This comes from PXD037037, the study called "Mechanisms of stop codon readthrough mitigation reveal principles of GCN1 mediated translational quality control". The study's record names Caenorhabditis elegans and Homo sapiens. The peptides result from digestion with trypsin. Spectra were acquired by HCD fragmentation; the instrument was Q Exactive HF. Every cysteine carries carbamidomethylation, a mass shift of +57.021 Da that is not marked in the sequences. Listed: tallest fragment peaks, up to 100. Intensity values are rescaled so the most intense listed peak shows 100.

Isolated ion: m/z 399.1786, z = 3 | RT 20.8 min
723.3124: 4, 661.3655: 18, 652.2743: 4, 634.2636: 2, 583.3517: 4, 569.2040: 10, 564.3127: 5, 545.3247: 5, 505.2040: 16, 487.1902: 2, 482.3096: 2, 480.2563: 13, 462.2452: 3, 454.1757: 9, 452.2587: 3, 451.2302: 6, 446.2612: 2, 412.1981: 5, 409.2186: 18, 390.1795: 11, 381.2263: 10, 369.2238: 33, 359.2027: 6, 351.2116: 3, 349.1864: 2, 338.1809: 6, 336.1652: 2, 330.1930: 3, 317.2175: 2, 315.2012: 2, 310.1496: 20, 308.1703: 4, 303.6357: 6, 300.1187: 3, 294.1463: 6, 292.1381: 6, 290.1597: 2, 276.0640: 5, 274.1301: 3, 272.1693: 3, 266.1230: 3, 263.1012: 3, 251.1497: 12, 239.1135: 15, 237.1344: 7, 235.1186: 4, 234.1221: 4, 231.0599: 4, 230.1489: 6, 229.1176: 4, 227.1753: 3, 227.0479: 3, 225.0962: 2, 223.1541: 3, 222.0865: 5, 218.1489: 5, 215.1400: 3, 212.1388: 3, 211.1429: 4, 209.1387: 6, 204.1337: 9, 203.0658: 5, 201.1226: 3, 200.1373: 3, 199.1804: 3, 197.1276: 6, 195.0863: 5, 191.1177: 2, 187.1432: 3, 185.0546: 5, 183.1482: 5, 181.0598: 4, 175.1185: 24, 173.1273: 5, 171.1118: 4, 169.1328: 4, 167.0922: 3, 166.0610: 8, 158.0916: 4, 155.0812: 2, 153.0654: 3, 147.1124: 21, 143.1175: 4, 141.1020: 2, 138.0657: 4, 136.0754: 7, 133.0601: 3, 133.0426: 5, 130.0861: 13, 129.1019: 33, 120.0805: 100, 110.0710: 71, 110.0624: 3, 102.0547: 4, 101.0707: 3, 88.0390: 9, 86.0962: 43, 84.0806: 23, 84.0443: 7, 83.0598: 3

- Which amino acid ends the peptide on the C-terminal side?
  Lysine, K.

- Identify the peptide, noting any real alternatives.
  ATHVAFDCM[Oxidation]K [secure]

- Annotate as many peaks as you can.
  y1 +K	147.11
y2 +M[Oxidation]	294.15
y3 +C	454.18
y4 +D	569.20
b3 +ATH	310.15
b4 +V	409.22
b5 +A	480.26
y1-H2O	129.10
y1-NH3	130.09
y2-CH4SO	230.15
y3-CH4SO	390.18
y4-CH4SO	505.20
y5-CH4SO	652.27
y6-CH4SO	723.31
b2-H2O	155.08
b3-H2O	292.14
b5-H2O	462.25
a4	381.23
a5	452.26
internal HVA	308.17
internal THV	338.18
immonium K-NH3	84.08
immonium D	88.04
immonium H	110.07
immonium F	120.08
immonium C(cam)	133.04

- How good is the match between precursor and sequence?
  m/z calculated: 399.1793. Resulting error: -1.8 ppm.

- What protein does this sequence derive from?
  1-acyl-sn-glycerol-3-phosphate acyltransferase epsilon (AGPAT5, Q9NUQ2, Homo sapiens), residues 210 to 219.